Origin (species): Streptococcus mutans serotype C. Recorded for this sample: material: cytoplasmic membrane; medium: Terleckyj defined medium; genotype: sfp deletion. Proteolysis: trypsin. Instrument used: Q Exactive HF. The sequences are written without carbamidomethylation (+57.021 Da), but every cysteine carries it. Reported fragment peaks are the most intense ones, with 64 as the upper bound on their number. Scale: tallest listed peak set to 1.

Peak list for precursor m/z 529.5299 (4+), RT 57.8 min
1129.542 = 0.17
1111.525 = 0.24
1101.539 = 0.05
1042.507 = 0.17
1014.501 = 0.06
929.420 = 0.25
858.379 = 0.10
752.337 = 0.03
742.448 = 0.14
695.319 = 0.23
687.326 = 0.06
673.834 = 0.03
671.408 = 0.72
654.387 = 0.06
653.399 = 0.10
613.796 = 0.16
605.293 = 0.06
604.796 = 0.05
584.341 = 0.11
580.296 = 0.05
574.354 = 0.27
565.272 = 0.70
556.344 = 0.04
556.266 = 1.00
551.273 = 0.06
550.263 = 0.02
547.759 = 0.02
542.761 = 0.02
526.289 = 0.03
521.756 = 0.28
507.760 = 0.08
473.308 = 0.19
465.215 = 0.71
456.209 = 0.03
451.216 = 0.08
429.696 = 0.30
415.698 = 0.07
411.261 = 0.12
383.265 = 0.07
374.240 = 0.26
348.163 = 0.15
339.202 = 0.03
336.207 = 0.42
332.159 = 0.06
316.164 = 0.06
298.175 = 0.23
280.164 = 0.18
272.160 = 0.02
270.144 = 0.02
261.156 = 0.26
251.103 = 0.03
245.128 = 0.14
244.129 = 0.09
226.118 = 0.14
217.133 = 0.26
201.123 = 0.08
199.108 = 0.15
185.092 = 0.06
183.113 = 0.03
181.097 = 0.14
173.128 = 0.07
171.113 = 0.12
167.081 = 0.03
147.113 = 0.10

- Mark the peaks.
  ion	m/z
y1	147.113
y2	261.156
y3	374.240
y4	473.308
y5	574.354
y6	671.408
y6^2+	336.207
y7	742.448
b5	580.296
b6	695.319
b6^2+	348.163
b7	858.379
b7^2+	429.696
b8	929.420
b8^2+	465.215
b9	1042.507
b9^2+	521.756
b10	1129.542
b10^2+	565.272
b11^2+	613.796
b12^2+	687.326
y2-NH3	244.129
y5-H2O	556.344
y6-H2O	653.399
y6-NH3	654.387
b8-H2O^2+	456.209
b10-H2O	1111.525
b10-H2O^2+	556.266
b11-H2O^2+	604.796
a10	1101.539
internal SP-H2O	167.081
internal PT-CO	171.113
internal LS-CO	173.128
internal PT-H2O	181.097
internal LS-H2O	183.113
internal SP	185.092
internal PT	199.108
internal LS	201.123
internal PF-CO	217.133
internal PF	245.128
internal APT	270.144
internal ALS	272.160
internal LSP-H2O	280.164
internal LSP	298.175
internal PFA	316.164
internal SPF	332.159
internal PTVL	411.261
b11-H2O^2+ isotope	605.293

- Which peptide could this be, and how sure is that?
  1) TANRHDYALSPFAPTVLNK, very strong

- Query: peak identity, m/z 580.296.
  The peak at m/z 580.296 is b5: the first 5 residues (TANRH), charge 1+.

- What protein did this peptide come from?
  Phosphopentomutase (deoB, Q8DTU0), residues 218 to 236.

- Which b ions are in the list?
  b5, b6, b7, b8, b9, b10, b11 and b12.

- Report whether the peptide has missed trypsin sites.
  The number of missed sites is 1: after R4.